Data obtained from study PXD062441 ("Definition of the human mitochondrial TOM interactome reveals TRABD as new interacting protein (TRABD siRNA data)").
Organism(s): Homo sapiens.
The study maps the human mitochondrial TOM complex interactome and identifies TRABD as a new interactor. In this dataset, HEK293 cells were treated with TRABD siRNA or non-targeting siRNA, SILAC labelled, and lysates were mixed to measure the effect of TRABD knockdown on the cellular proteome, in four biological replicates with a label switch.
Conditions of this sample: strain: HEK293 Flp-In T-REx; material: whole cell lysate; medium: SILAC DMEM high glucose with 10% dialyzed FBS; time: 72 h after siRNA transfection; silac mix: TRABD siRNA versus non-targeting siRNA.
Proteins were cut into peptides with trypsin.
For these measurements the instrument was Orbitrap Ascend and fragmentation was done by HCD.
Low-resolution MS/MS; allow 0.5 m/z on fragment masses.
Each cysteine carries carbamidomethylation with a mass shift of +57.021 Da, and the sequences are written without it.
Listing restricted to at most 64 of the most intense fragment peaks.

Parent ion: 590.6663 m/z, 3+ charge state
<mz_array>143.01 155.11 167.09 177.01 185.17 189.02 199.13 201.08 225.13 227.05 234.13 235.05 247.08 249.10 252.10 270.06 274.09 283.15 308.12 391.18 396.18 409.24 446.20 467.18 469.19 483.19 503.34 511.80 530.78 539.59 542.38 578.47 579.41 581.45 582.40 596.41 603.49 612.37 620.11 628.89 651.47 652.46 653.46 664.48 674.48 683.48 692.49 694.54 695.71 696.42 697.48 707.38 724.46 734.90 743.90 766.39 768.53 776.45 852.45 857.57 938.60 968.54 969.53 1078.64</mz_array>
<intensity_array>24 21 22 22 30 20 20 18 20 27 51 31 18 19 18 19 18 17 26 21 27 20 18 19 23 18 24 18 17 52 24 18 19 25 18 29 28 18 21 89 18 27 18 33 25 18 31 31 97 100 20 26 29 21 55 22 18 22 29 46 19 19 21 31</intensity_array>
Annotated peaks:
y12++: 695.71
y13++: 743.90
y9++: 539.59
y4++: 234.13
a7: 664.48
b7: 692.49
y9: 1078.64
y7: 852.45
y5: 596.41
y6: 724.46
b12++: 652.46
y3: 396.18
y6-NH3: 707.38
b7-H2O: 674.48
y1: 155.11
y2: 283.15
Best candidate: LGLPPLTPEQQEALQK[+8.0142]
Reliability: secure, 99%
Mods: a heavy SILAC label on K16 | Formula: C73[13C]6H132N18[15N]2O25 | Precursor error: -2.5 ppm | Intensity explained: 33% | Protein: Poly(U)-binding-splicing factor PUF60 (PUF60, Q9UHX1) | Residues: 54-69 | Order not shown by the fragments: L1-L3, P5-T7, P8-E9